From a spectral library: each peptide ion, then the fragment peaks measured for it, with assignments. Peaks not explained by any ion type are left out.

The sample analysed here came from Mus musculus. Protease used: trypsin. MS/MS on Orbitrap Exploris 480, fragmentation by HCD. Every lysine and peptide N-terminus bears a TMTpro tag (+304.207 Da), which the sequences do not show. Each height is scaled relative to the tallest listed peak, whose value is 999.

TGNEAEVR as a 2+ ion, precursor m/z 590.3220
* {"mz": 158.094, "int": 130} (y1-NH3)
* {"mz": 175.120, "int": 862} (y1)
* {"mz": 257.163, "int": 146} (y2-NH3)
* {"mz": 274.189, "int": 999} (y2)
* {"mz": 305.217, "int": 132} (whole tag)
* {"mz": 406.265, "int": 108} (b1)
* {"mz": 474.270, "int": 327} (y4)
* {"mz": 577.330, "int": 207} (b3)
* {"mz": 706.373, "int": 275} (b4)
* {"mz": 774.378, "int": 112} (y7)
* {"mz": 777.413, "int": 214} (b5)
* {"mz": 906.456, "int": 424} (b6)
Assignment confidence: 99%

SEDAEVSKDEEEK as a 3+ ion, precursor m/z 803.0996
* {"mz": 305.217, "int": 543} (whole tag)
* {"mz": 451.323, "int": 507} (y1)
* {"mz": 580.367, "int": 484} (y2)
* {"mz": 636.320, "int": 999} (b3)
* {"mz": 707.356, "int": 323} (b4)
* {"mz": 709.411, "int": 280} (y3)
* {"mz": 728.407, "int": 316} (y7-NH3++)
* {"mz": 797.093, "int": 311} (parent-H2O+++)
* {"mz": 836.403, "int": 580} (b5)
* {"mz": 838.453, "int": 611} (y4)
* {"mz": 886.489, "int": 312} (y10++)
* {"mz": 886.992, "int": 572} (y10++ isotope)
* {"mz": 935.473, "int": 492} (b6)
* {"mz": 953.483, "int": 517} (y5)
Assignment confidence: 99%

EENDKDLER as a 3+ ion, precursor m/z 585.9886
* {"mz": 158.093, "int": 119} (y1-NH3)
* {"mz": 175.120, "int": 999} (y1)
* {"mz": 305.216, "int": 157} (whole tag)
* {"mz": 417.249, "int": 953} (y3)
* {"mz": 434.260, "int": 180} (b1)
* {"mz": 482.795, "int": 238} (y5++)
* {"mz": 563.303, "int": 107} (b2)
* {"mz": 670.358, "int": 385} (b6++)
* {"mz": 792.371, "int": 197} (b4)
Assignment confidence: 99%

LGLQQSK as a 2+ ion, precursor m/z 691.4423
* {"mz": 305.216, "int": 853} (whole tag)
* {"mz": 390.306, "int": 417} (a1)
* {"mz": 418.301, "int": 999} (b1)
* {"mz": 451.323, "int": 696} (y1)
* {"mz": 475.323, "int": 453} (b2)
* {"mz": 538.357, "int": 691} (y2)
* {"mz": 560.414, "int": 197} (a3)
* {"mz": 588.408, "int": 513} (b3)
* {"mz": 666.415, "int": 495} (y3)
* {"mz": 716.468, "int": 735} (b4)
* {"mz": 794.476, "int": 237} (y4)
* {"mz": 844.526, "int": 337} (b5)
* {"mz": 964.581, "int": 658} (y6)
Assignment confidence: 99%